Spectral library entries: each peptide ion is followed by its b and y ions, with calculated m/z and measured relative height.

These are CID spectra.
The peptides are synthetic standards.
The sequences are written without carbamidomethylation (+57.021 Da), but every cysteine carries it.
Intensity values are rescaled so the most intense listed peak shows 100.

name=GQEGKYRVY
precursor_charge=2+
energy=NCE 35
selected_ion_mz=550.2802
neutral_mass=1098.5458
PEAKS
182.081 = 4 "y1",
186.087 = 21 "b2",
281.150 = 10 "y2",
300.661 = 1 "y4++",
315.130 = 20 "b3",
332.158 = 1 "b6++",
364.708 = 1 "y5++",
372.151 = 5 "b4",
393.219 = 11 "y6++",
410.209 = 60 "b7++",
437.251 = 33 "y3",
457.740 = 30 "y7++",
459.743 = 55 "b8++",
500.246 = 5 "b5",
521.769 = 6 "y8++",
600.314 = 82 "y4",
663.310 = 10 "b6",
728.409 = 16 "y5",
785.430 = 100 "y6",
819.411 = 8 "b7",
914.473 = 59 "y7",
918.479 = 5 "b8"

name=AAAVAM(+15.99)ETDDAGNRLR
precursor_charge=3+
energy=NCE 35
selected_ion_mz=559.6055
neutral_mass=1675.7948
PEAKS
175.119 = 1 "y1",
214.119 = 8 "b3",
288.203 = 1 "y2",
308.188 = 2 "y5++",
313.187 = 9 "b4",
343.706 = 3 "y6++",
384.224 = 4 "b5",
401.220 = 2 "y7++",
444.304 = 4 "y3",
458.733 = 5 "y8++",
509.257 = 6 "y9++",
531.260 = 4 "b6",
558.347 = 1 "y4",
573.779 = 7 "y10++",
615.369 = 4 "y5",
647.296 = 36 "y11++",
660.302 = 2 "b7",
682.815 = 100 "y12++",
686.406 = 2 "y6",
695.307 = 1 "b14++",
732.349 = 46 "y13++",
751.849 = 3 "b15++",
761.350 = 1 "b8",
767.868 = 74 "y14++",
801.433 = 1 "y7",
803.386 = 2 "y15++",
876.377 = 1 "b9",
916.460 = 2 "y8",
991.404 = 1 "b10",
1017.507 = 1 "y9",
1062.441 = 1 "b11",
1119.462 = 1 "b12"

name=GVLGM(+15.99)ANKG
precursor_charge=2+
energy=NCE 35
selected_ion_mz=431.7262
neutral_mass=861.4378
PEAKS
157.097 = 10 "b2",
195.111 = 1 "y4++",
204.134 = 7 "y2",
268.628 = 1 "y5++",
270.181 = 16 "b3",
297.139 = 2 "y6++",
318.177 = 6 "y3",
327.203 = 3 "b4",
353.681 = 100 "y7++",
389.214 = 9 "y4",
394.210 = 72 "b8++",
403.215 = 7 "y8++",
474.238 = 8 "b5",
536.250 = 5 "y5",
545.275 = 5 "b6",
593.271 = 42 "y6",
659.318 = 13 "b7",
706.355 = 34 "y7",
787.413 = 1 "b8",
805.424 = 1 "y8"

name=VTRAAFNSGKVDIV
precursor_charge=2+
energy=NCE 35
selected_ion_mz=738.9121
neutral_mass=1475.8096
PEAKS
201.123 = 1 "b2",
231.170 = 3 "y2",
346.197 = 1 "y3",
357.224 = 4 "b3",
359.211 = 1 "y7++",
380.709 = 1 "b7++",
424.225 = 1 "b8++",
428.262 = 4 "b4",
445.266 = 1 "y4",
499.299 = 13 "b5",
516.783 = 10 "b10++",
525.285 = 6 "y10++",
566.317 = 43 "b11++",
573.361 = 6 "y5",
623.831 = 100 "b12++",
630.382 = 10 "y6",
638.854 = 3 "y12++",
646.367 = 16 "b6",
680.373 = 92 "b13++",
689.378 = 8 "y13++",
717.414 = 5 "y7",
760.410 = 17 "b7",
831.457 = 2 "y8",
847.442 = 17 "b8",
904.464 = 16 "b9",
978.525 = 2 "y9",
1032.558 = 13 "b10",
1049.563 = 2 "y10",
1120.600 = 2 "y11",
1131.627 = 3 "b11",
1246.654 = 2 "b12",
1276.701 = 1 "y12",
1359.738 = 1 "b13"

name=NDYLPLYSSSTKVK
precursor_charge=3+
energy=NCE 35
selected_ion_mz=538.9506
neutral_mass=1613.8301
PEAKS
230.077 = 9 "b2",
238.166 = 1 "y4++",
246.181 = 1 "y2",
325.198 = 1 "y6++",
368.714 = 1 "y7++",
374.276 = 1 "y3",
393.140 = 4 "b3",
450.245 = 1 "y8++",
475.324 = 1 "y4",
506.225 = 2 "b4",
506.787 = 2 "y9++",
555.314 = 32 "y10++",
562.356 = 1 "y5",
603.277 = 1 "b5",
611.856 = 31 "y11++",
649.388 = 1 "y6",
685.335 = 1 "b12++",
693.387 = 100 "y12++",
716.361 = 2 "b6",
734.870 = 2 "b13++",
736.420 = 1 "y7",
750.901 = 15 "y13++",
879.425 = 1 "b7",
899.483 = 1 "y8",
1012.567 = 1 "y9",
1109.620 = 1 "y10",
1241.568 = 1 "b11",
1369.663 = 1 "b12"

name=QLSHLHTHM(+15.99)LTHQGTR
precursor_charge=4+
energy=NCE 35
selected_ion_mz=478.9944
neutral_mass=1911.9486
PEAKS
167.098 = 1 "y3++",
175.119 = 5 "y1",
200.107 = 5 "y5+++",
231.127 = 11 "y4++",
239.466 = 3 "b6+++",
242.150 = 3 "b2",
271.484 = 2 "y7+++",
273.149 = 1 "b7+++",
276.167 = 8 "y2",
290.166 = 2 "b5++",
299.656 = 15 "y5++",
318.835 = 1 "b8+++",
320.496 = 2 "y8+++",
333.188 = 28 "y3",
350.180 = 25 "y6++",
366.182 = 11 "y9+++",
367.847 = 2 "b9+++",
399.865 = 41 "y10+++",
405.541 = 3 "b10+++",
406.722 = 7 "y7++",
409.219 = 4 "b7++",
445.551 = 65 "y11+++",
461.247 = 99 "y4",
466.241 = 61 "b4",
477.749 = 1 "b8++",
484.910 = 8 "b12+++",
527.597 = 4 "b13+++",
528.932 = 20 "y13+++",
548.769 = 27 "y9++",
551.267 = 2 "b9++",
557.943 = 100 "y14+++",
579.325 = 7 "b5",
580.286 = 22 "b15+++",
598.306 = 17 "y5",
599.293 = 58 "y10++",
607.809 = 12 "b10++",
667.823 = 72 "y11++",
699.353 = 12 "y6",
716.384 = 3 "b6",
812.437 = 3 "y7",
817.432 = 1 "b7",
819.402 = 1 "b14++",
836.410 = 1 "y14++",
959.473 = 1 "y8",
1096.532 = 1 "y9",
1101.526 = 1 "b9",
1197.579 = 1 "y10",
1315.658 = 1 "b11"

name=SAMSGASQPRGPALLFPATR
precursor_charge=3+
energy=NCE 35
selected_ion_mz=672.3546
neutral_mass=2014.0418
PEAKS
222.632 = 1 "y4++",
276.167 = 1 "y2",
290.117 = 3 "b3",
296.166 = 1 "y5++",
347.204 = 1 "y3",
352.708 = 1 "y6++",
377.149 = 4 "b4",
409.250 = 1 "y7++",
434.170 = 3 "b5",
444.257 = 14 "y4",
487.230 = 8 "b10++",
493.295 = 2 "y9++",
505.208 = 7 "b6",
515.740 = 1 "b11++",
521.806 = 1 "y10++",
564.267 = 1 "b12++",
591.325 = 17 "y5",
592.240 = 9 "b7",
599.785 = 6 "b13++",
599.856 = 6 "y11++",
648.383 = 55 "y12++",
656.327 = 12 "b14++",
704.409 = 14 "y6",
712.869 = 33 "b15++",
720.298 = 16 "b8",
755.928 = 54 "y14++",
786.404 = 11 "b16++",
791.447 = 24 "y15++",
817.351 = 4 "b9",
817.493 = 4 "y7",
819.957 = 62 "y16++",
834.930 = 1 "b17++",
863.473 = 100 "y17++",
870.448 = 1 "b18++",
888.530 = 1 "y8",
920.972 = 1 "b19++",
928.994 = 28 "y18++",
964.512 = 1 "y19++",
973.452 = 2 "b10",
985.583 = 1 "y9",
1030.474 = 1 "b11",
1042.604 = 1 "y10",
1127.526 = 1 "b12",
1198.705 = 1 "y11",
1311.647 = 1 "b14",
1424.731 = 1 "b15",
1571.800 = 1 "b16"

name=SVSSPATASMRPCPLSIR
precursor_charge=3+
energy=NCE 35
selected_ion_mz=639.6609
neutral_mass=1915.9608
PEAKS
187.108 = 2 "b2",
188.121 = 1 "y3++",
274.140 = 1 "b3",
288.203 = 1 "y2",
293.190 = 1 "y5++",
361.172 = 1 "b4",
373.205 = 1 "y6++",
375.235 = 1 "y3",
458.225 = 1 "b5",
488.319 = 1 "y4",
499.782 = 1 "y8++",
529.262 = 1 "b6",
538.264 = 1 "b11++",
565.302 = 2 "y9++",
585.372 = 1 "y5",
586.790 = 3 "b12++",
608.818 = 4 "y10++",
630.309 = 9 "b7",
644.337 = 1 "y11++",
694.860 = 2 "y12++",
701.346 = 1 "b8",
715.332 = 1 "b14++",
730.379 = 2 "y13++",
745.403 = 1 "y6",
778.905 = 31 "y14++",
788.378 = 1 "b9",
815.390 = 1 "b16++",
822.421 = 9 "y15++",
842.455 = 1 "y7",
865.937 = 100 "y16++",
915.472 = 1 "y17++",
919.419 = 1 "b10",
1075.520 = 1 "b11",
1287.666 = 1 "y11",
1388.714 = 1 "y12"

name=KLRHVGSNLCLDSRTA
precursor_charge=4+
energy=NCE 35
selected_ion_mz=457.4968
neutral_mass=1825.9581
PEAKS
174.106 = 1 "y3++",
179.120 = 1 "b4+++",
191.103 = 1 "y2",
212.143 = 1 "b5+++",
217.622 = 1 "y4++",
231.150 = 1 "b6+++",
242.186 = 1 "b2",
260.161 = 1 "b7+++",
268.177 = 1 "b4++",
275.135 = 8 "y5++",
298.175 = 1 "b8+++",
331.677 = 22 "y6++",
335.870 = 12 "b9+++",
346.222 = 1 "b6++",
347.204 = 4 "y3",
389.213 = 100 "b10+++",
389.738 = 100 "b7++",
398.287 = 4 "b3",
411.692 = 19 "y7++",
434.236 = 30 "y4",
446.759 = 31 "b8++",
468.234 = 3 "y8++",
477.233 = 1 "y13+++",
494.261 = 9 "b13+++",
503.301 = 53 "b9++",
525.256 = 3 "y9++",
529.267 = 6 "y14+++",
546.295 = 13 "b14+++",
549.263 = 95 "y5",
579.977 = 15 "b15+++",
583.317 = 64 "b10++",
597.283 = 1 "y11++",
634.415 = 1 "b5",
639.859 = 21 "b11++",
662.347 = 55 "y6",
691.436 = 1 "b6",
697.372 = 2 "b12++",
715.346 = 1 "y13++",
778.468 = 1 "b7",
793.397 = 1 "y14++",
822.377 = 4 "y7",
869.462 = 1 "b15++",
892.511 = 1 "b8"

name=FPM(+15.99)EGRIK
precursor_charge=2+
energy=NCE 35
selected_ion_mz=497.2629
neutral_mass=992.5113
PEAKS
147.113 = 1 "y1",
237.163 = 1 "y4++",
245.128 = 8 "b2",
260.197 = 1 "y2",
367.668 = 1 "b6++",
375.202 = 30 "y6++",
392.164 = 23 "b3",
416.298 = 1 "y3",
423.729 = 100 "y7++",
424.210 = 100 "b7++",
473.319 = 12 "y4",
521.206 = 5 "b4",
578.228 = 1 "b5",
602.362 = 12 "y5",
734.329 = 3 "b6",
749.397 = 21 "y6",
846.450 = 3 "y7",
847.413 = 6 "b7"

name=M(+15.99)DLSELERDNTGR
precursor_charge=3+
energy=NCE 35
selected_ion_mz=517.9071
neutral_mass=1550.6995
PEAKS
167.098 = 1 "y3++",
175.119 = 1 "y1",
224.119 = 1 "y4++",
232.140 = 1 "y2",
263.070 = 12 "b2",
333.188 = 1 "y3",
359.683 = 4 "y6++",
376.154 = 16 "b3",
424.204 = 11 "y7++",
447.231 = 4 "y4",
463.186 = 3 "b4",
480.746 = 21 "y8++",
495.732 = 3 "b8++",
545.268 = 21 "y9++",
553.245 = 1 "b9++",
562.258 = 1 "y5",
588.784 = 100 "y10++",
592.228 = 1 "b5",
610.267 = 1 "b10++",
645.326 = 60 "y11++",
660.790 = 1 "b11++",
702.839 = 16 "y12++",
705.312 = 1 "b6",
718.359 = 1 "y6",
834.355 = 1 "b7",
847.402 = 1 "y7",
990.456 = 1 "b8",
1105.483 = 1 "b9"

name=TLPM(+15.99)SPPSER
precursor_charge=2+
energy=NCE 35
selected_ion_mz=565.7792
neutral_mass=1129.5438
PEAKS
175.119 = 1 "y1",
215.139 = 1 "b2",
293.153 = 1 "y5++",
304.162 = 1 "y2",
312.192 = 1 "b3",
391.194 = 1 "y3",
410.187 = 1 "y7++",
458.713 = 100 "y8++",
459.227 = 100 "b4",
488.246 = 1 "y4",
515.255 = 1 "y9++",
546.259 = 1 "b5",
585.299 = 2 "y5",
643.312 = 1 "b6",
672.331 = 1 "y6",
740.365 = 1 "b7",
819.367 = 1 "y7",
827.397 = 1 "b8",
916.419 = 5 "y8",
956.439 = 1 "b9"